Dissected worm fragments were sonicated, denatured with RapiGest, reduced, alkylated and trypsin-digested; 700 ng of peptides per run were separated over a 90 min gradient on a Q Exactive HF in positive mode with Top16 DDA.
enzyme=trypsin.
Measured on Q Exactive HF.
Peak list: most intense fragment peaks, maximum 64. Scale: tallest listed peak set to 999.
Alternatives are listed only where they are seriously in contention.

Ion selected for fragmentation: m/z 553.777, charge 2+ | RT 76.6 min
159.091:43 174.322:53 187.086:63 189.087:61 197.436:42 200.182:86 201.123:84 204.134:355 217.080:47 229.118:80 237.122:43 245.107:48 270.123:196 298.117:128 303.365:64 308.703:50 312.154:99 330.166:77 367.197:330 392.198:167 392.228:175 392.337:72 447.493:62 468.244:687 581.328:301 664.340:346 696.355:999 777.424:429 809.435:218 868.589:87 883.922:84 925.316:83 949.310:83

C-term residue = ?
Lysine, symbol K.

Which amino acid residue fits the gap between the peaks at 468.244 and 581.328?
The gap comes to 113.084. The residue that fits is leucine or isoleucine (L/I), residue mass 113.084.

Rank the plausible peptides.
[Gln->pyro-Glu]-QWLDITYGK 99%

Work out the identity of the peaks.
159.09 immonium W, 201.12 int. LD-28, 204.13 y2, 229.12 int. LD, 270.12 a2, 298.12 b2, 312.15 int. DIT-18, 330.17 int. DIT, 367.20 y3, 468.24 y4, 581.33 y5, 696.36 y6, 809.44 y7

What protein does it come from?
Sm 20.8 (Sm 20.8, P91804), residues 128 to 136.